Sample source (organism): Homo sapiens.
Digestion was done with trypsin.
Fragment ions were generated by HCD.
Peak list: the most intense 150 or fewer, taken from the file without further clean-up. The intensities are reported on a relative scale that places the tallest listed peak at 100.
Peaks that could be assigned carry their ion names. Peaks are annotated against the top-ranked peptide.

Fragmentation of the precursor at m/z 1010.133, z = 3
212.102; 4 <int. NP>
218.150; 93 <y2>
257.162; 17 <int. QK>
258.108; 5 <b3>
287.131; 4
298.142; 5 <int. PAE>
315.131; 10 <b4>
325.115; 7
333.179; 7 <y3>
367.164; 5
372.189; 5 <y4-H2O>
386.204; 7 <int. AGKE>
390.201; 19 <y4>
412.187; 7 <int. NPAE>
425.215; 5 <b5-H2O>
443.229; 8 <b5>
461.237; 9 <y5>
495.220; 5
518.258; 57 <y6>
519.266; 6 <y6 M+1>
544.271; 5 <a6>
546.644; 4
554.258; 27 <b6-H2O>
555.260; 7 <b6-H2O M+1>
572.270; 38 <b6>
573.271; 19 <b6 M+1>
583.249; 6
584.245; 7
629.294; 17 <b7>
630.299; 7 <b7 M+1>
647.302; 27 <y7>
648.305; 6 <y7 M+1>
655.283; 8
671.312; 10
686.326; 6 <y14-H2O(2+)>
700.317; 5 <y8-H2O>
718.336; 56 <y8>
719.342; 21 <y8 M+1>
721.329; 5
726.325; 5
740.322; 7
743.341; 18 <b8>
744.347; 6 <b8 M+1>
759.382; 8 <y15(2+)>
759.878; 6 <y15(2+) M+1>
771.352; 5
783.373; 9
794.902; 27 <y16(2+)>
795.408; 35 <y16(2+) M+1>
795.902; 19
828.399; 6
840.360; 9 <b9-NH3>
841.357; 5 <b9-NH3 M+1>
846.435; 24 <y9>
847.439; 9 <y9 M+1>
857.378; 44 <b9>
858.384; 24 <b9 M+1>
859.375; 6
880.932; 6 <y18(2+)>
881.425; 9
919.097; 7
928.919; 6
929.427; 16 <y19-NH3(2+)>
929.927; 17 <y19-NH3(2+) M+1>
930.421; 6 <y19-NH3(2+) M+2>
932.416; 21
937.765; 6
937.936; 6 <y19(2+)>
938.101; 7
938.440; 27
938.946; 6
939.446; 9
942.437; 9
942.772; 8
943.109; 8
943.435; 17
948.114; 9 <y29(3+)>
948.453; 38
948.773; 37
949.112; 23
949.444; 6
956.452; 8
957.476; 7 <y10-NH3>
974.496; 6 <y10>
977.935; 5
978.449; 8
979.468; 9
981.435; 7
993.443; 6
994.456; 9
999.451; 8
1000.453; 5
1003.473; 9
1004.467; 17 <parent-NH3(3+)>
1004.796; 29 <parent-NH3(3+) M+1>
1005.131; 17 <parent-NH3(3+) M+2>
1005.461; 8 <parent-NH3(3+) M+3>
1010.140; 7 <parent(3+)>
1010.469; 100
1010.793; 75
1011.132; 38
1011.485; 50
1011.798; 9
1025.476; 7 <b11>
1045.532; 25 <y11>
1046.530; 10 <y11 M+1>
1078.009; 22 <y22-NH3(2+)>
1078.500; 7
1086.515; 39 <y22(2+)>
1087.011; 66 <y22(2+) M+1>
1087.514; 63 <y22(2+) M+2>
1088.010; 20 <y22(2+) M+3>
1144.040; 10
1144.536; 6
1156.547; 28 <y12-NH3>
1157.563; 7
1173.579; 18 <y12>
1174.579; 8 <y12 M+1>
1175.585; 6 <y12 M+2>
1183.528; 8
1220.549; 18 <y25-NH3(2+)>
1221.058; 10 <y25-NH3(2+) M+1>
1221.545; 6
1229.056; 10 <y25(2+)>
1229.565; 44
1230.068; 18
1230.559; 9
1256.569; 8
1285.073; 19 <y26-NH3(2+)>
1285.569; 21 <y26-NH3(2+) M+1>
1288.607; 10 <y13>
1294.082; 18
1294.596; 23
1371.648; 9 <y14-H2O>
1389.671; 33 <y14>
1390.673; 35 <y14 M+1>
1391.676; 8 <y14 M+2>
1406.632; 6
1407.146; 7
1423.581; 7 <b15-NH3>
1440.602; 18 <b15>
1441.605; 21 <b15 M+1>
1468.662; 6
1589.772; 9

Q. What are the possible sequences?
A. ADAGKEGNNPAENGDAKTDQAQKAEGAGDAK (confidence 0.99)